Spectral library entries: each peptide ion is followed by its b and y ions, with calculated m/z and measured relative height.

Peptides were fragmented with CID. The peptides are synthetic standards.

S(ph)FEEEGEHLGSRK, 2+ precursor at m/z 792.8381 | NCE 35
315.074 3 b2+
349.209 1 y6++
390.246 2 y3+
442.241 5 y8++
444.117 3 b3+
447.267 30 y4+
506.762 8 y9++
560.352 15 y5+
569.708 3 b9++
571.283 36 y10++
635.805 36 y11++
641.735 2 b11++
697.410 29 y6+
702.202 6 b5+
709.339 100 y12++
719.785 10 b12++
826.453 5 y7+
883.474 30 y8+
888.266 2 b7+
1012.517 15 y9+
1025.325 8 b8+
1138.409 10 b9+
1141.560 10 y10+
1195.430 4 b10+
1438.563 2 b12+

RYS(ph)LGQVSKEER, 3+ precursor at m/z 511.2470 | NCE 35
175.119 13 y1+
217.106 1 y3++
244.089 3 b3++
281.153 3 y4++
300.631 1 b4++
304.162 62 y2+
320.172 20 b2+
324.669 35 y5++
374.203 27 y6++
393.171 8 b6++
433.204 29 y3+
438.233 9 y7++
442.705 13 b7++
466.743 44 y8++
486.221 100 b8++
487.170 23 b3+
523.285 54 y9++
550.268 4 b9++
561.299 19 y4+
600.254 2 b4+
606.785 13 y10++
614.790 31 b10++
648.331 50 y5+
657.276 5 b5+
679.311 13 b11++
688.316 15 y11++
747.400 18 y6+
785.334 40 b6+
875.458 13 y7+
884.403 16 b7+
932.480 2 y8+

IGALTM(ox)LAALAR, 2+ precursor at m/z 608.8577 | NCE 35
175.119 4 y1+
242.150 22 b3+
246.156 25 y2+
355.234 10 b4+
359.240 33 y3+
381.221 3 y7++
430.277 66 y4+
431.744 22 y8++
456.282 6 b5+
488.286 18 y9++
501.314 62 y5+
523.805 11 y10++
552.316 13 y11++
614.398 32 y6+
716.401 16 b7+
761.434 50 y7+
787.438 28 b8+
858.475 20 b9+
862.482 100 y8+
971.559 23 b10+
975.566 17 y9+
1042.597 15 b11+
1046.603 5 y10+
1103.624 9 y11+

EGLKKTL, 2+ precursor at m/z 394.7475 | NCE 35
329.200 50 b6++
330.226 100 y6++
361.245 25 y3+
556.345 25 b5+
657.393 25 b6+

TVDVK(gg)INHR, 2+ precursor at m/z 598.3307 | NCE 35
175.119 3 y1+
201.123 7 b2+
312.178 9 y2+
316.150 20 b3+
329.182 1 b5++
391.225 9 y5++
415.219 9 b4+
426.221 29 y3+
440.759 58 y6++
442.745 3 b7++
498.273 100 y7++
511.275 3 b8++
539.305 38 y4+
547.807 8 y8++
657.357 7 b5+
770.441 7 b6+
781.443 38 y5+
880.511 8 y6+
884.484 4 b7+
995.538 26 y7+
1021.543 9 b8+

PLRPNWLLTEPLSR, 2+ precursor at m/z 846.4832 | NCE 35
262.151 1 y2+
367.245 17 b3+
439.256 2 b7++
464.298 1 b4+
472.288 73 y4+
495.798 2 b8++
546.322 2 b9++
578.341 5 b5+
601.330 5 y5+
610.843 2 b10++
659.369 2 b11++
663.364 2 y11++
702.378 10 y6+
741.415 10 y12++
759.427 2 b13++
764.420 5 b6+
797.957 7 y13++
815.462 30 y7+
877.504 8 b7+
928.546 9 y8+
990.588 12 b8+
1091.636 7 b9+
1114.625 7 y9+
1220.679 100 b10+
1228.668 2 y10+
1325.721 72 y11+
1430.815 5 b12+
1517.848 7 b13+